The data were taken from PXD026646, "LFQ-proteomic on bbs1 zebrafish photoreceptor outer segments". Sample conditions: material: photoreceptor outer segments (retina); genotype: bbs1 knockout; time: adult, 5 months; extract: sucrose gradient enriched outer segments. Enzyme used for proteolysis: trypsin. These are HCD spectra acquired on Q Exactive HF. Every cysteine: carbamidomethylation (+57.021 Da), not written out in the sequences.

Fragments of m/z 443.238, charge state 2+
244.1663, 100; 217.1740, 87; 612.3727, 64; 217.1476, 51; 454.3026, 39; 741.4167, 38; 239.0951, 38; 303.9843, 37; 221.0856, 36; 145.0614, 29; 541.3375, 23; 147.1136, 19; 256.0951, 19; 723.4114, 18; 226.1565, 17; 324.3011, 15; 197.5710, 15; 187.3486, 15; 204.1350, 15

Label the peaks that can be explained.
| m/z | ion |
|---|---|
| 147.1136 | y1 +K |
| 244.1663 | y2 +P |
| 454.3026 | y4 +PL |
| 541.3375 | y5 +S |
| 612.3727 | y6 +A |
| 741.4167 | y7 +E |
| 145.0614 | b2 +GS |
| 226.1565 | y2-H2O |
| 723.4114 | y7-H2O |
| 256.0951 | b3-H2O |

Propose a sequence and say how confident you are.
GSEASPLPK, 0.99

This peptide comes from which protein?
Membrane-associated progesterone receptor component 2 (pgrmc2, Q7SZC7), residues 67 to 75.

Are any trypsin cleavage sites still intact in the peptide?
None present.

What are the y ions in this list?
y1, y2, y4, y5, y6 and y7.

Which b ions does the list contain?
b2.